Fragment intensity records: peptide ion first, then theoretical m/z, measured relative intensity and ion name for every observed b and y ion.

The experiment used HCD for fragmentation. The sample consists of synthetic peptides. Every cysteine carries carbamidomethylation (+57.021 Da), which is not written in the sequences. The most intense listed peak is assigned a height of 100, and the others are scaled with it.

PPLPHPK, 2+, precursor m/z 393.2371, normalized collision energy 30
147.113	23	y1+
195.113	6	b2+
244.166	84	y2+
271.658	5	b5++
308.197	25	b3+
344.711	31	y6++
381.224	11	y3+
405.250	4	b4+
478.277	81	y4+
542.309	42	b5+
591.361	11	y5+
688.414	100	y6+

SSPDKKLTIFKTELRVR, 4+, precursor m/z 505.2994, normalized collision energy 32
175.071	21	b2+
175.119	19	y1+
272.124	7	b3+
272.190	23	y4++
274.187	1	y2+
350.214	3	y8+++
387.235	5	y6++
387.908	2	y9+++
421.591	5	y10+++
451.283	11	y7++
459.286	3	y11+++
501.984	4	y12+++
524.817	39	y8++
544.682	22	y13+++
581.359	13	y9++
583.024	13	y14+++
615.375	100	y15+++
623.364	2	b11++
631.883	19	y10++
644.386	6	y16+++
688.425	15	y11++
752.472	9	y12++
816.520	4	y13++
874.033	3	y14++

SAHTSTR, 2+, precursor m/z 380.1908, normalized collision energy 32
159.076	9	b2+
175.119	42	y1+
276.167	3	y2+
296.135	15	b3+
301.156	65	y5++
336.675	9	y6++
363.199	29	y3+
464.246	100	y4+
601.305	29	y5+

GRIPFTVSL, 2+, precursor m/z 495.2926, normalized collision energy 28
132.102	32	y1+
214.130	3	b2+
219.134	100	y2+
318.202	3	y3+
327.214	7	b3+
336.695	7	b6++
386.229	9	b7++
429.745	13	b8++
571.335	15	b5+
672.383	48	b6+
771.451	95	b7+
858.483	25	b8+

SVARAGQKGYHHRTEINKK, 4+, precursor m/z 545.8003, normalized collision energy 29
147.113	22	y1+
187.108	9	b2+
399.733	3	b8++
428.243	3	b9++
461.581	18	y11+++
483.592	4	b13+++
502.335	4	y4+
504.279	9	y12+++
509.775	7	b10++
513.296	11	y8++
542.305	19	b6+
560.289	8	b15+++
578.305	12	b11++
581.826	9	y9++
635.998	18	b17+++
663.357	7	y10++
665.365	87	y17+++
670.363	13	b7+
678.696	100	b18+++
691.868	35	y11++
698.387	6	y18+++
755.916	4	y12++
798.458	7	b8+

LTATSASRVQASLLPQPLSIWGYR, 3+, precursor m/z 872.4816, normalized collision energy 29
175.119	5	y1+
215.139	8	b2+
338.182	1	y2+
387.224	4	b4+
395.204	3	y3+
444.251	1	b9++
474.256	1	b5+
496.272	8	y8++
508.280	4	b10++
543.799	8	b11++
545.293	2	b6+
560.301	2	y9++
581.283	6	y4+
587.315	9	b12++
608.827	20	y10++
643.857	2	b13++
665.369	5	y11++
694.367	3	y5+
700.399	4	b14++
781.399	9	y6+
788.426	3	b8+
887.495	4	b9+
894.483	4	y7+
991.536	78	y8+
1015.553	4	b10+
1071.595	3	y19++
1086.590	5	b11+
1115.111	3	y20++
1119.595	5	y9+
1165.634	4	y21++
1173.622	10	b12+
1201.153	4	y22++
1216.647	100	y10+
1251.677	4	y23++
1286.706	18	b13+
1329.731	5	y11+
1399.790	43	b14+
1624.902	2	b16+

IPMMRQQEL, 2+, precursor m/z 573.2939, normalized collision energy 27
132.102	2	y1+
211.144	6	b2+
261.145	1	y2+
342.185	1	b3+
389.203	1	y3+
443.225	2	b7++
468.225	1	y7++
473.225	1	b4+
507.747	12	b8++
516.752	100	y8++
517.262	39	y4+
629.326	1	b5+
673.363	3	y5+
757.385	1	b6+
804.403	10	y6+
885.443	3	b7+
935.444	23	y7+
1014.486	1	b8+
1032.496	23	y8+

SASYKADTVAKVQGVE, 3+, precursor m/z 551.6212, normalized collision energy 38
148.060	100	y1+
159.076	35	b2+
246.108	13	b3+
247.129	6	y2+
269.137	1	b5++
409.172	3	b4+
412.693	1	b8++
432.209	7	y4+
523.280	3	y10++
531.277	2	y5+
537.267	4	b5+
558.798	1	y11++
561.793	1	b11++
608.304	11	b6+
611.327	2	b12++
622.846	2	y12++
659.372	6	y6+
675.357	1	b13++
703.867	3	b14++
704.378	3	y13++
723.331	9	b7+
730.409	13	y7+
747.894	1	y14++
824.378	10	b8+
829.478	1	y8+
923.447	6	b9+
930.525	1	y9+
994.484	9	b10+
1045.552	2	y10+
1116.589	2	y11+
1122.579	1	b11+
1221.647	1	b12+
1244.684	1	y12+

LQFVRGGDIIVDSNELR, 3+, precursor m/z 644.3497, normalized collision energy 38
175.119	28	y1+
242.150	10	b2+
288.203	19	y2+
389.218	2	b3+
417.246	2	y3+
437.233	3	b8++
531.289	4	y4+
618.321	43	y5+
644.388	11	b5+
733.348	45	y6+
771.915	3	y14++
832.416	42	y7+
845.450	21	y15++
873.458	100	b8+
909.479	5	y16++
945.500	8	y8+
986.542	26	b9+
1058.584	3	y9+
1099.626	7	b10+
1287.654	3	y12+

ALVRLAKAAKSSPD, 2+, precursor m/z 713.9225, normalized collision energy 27
231.098	36	y2+
318.130	12	y3+
405.162	3	y4+
511.845	31	b10++
533.257	9	y5+
555.361	14	b11++
598.877	100	b12++
604.294	5	y6+
647.404	16	b13++
675.331	7	y7+
752.514	10	b7+
823.551	5	b8+
894.588	9	b9+
1022.683	12	b10+
1196.747	9	b12+